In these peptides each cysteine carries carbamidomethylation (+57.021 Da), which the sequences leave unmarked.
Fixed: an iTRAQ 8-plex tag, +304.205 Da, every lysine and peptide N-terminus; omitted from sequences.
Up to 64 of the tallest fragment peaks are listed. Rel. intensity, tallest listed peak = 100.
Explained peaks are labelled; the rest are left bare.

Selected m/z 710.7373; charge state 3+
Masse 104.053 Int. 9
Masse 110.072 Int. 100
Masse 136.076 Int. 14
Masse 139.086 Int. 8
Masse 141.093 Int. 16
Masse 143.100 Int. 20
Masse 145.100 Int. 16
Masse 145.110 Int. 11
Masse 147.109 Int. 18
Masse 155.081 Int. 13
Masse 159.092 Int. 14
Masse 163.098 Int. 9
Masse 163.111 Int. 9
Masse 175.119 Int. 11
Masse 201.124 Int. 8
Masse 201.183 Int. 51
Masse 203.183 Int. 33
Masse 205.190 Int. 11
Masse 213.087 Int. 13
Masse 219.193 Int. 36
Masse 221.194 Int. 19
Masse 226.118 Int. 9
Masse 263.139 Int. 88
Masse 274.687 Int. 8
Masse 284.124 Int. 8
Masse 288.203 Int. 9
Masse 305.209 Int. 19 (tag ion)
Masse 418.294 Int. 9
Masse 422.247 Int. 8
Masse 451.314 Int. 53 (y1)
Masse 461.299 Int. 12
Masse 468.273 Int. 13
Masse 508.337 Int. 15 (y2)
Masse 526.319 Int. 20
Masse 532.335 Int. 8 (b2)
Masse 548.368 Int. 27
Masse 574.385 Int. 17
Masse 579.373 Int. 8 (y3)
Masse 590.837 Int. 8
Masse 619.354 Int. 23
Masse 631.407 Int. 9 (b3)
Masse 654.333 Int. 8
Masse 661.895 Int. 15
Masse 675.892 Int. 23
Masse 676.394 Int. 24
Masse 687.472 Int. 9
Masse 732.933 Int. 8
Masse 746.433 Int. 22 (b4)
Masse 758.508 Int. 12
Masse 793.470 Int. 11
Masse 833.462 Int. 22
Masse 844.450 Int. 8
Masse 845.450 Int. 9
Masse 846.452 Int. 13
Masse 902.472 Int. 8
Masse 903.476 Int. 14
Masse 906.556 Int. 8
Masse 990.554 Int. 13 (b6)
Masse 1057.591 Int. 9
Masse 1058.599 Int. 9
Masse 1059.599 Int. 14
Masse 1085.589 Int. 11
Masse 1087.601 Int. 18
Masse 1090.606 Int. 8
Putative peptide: NLVDPFVEVSFAGK, probability 90%
Modified residues: only the fixed ones | Molecular formula: C85[13C]14H156N22[15N]2O27 | Monoisotopic mass: 2129.1982 Da | Precursor mass error: -3.8 ppm | Intensity explained: 13% | Bond coverage: 7 of 13 | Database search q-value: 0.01 | Residues the ladder does not order: N1-L2, P5-F6, V7-F11

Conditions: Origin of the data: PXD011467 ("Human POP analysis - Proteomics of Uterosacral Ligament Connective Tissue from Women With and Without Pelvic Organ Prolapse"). Source species: Homo sapiens. The study looks for proteins that differ in uterosacral ligament connective tissue between women with pelvic organ prolapse and control women. Tissue from four prolapse patients and four controls was labelled with iTRAQ, and the labelled samples were pooled and analysed together; candidates were checked by western blot. Sample conditions: material: uterosacral ligament connective tissue. Proteins were digested with trypsin. These spectra were measured on Q Exactive.